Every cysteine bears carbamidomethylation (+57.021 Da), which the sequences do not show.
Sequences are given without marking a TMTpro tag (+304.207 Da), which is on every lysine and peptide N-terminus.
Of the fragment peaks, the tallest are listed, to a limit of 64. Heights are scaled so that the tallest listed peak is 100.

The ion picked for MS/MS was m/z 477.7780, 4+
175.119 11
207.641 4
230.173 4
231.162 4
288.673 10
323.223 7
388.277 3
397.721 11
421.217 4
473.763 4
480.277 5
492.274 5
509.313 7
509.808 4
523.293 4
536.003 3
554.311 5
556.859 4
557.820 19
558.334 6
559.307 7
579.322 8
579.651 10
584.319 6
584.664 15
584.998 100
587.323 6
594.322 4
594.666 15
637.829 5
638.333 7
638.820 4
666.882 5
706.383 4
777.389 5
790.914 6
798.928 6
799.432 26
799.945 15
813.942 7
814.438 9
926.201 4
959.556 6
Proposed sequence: RDFAPPGQQKR
Assignment confidence: very high, 99%
Modifications: only the fixed ones; Molecular formula: C72[13C]14H140N22[15N]4O22; Calculated monoisotopic mass: 1907.0987 Da; Error: -8.2 ppm; Backbone bonds with an ion: 7 of 10; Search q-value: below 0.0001; Protein match: Voltage-gated monoatomic cation channel TMEM109 (TMEM109, Q9BVC6); Organism: Homo sapiens; Neutral mass: 1907.083 Da
Annotation: 397.721 [b4++] | 175.119 [y1+] | 288.673 [b2++] | 559.307 [b2-NH3+] | 509.313 [y6++] | 558.334 [b2-H2O+] | 587.323 [b8++] | 666.882 [y9++] | 523.293 [b7++] | 706.383 [b3-NH3+] | 231.162 [b1++]

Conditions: Organisms in this study: Homo sapiens and Bos taurus. The sample: strain: Expi293; material: cell line tryptic peptides; treatment: Tris quench. The proteins had been digested by trypsin. Fragment spectra were generated by HCD and measured on Orbitrap Ascend.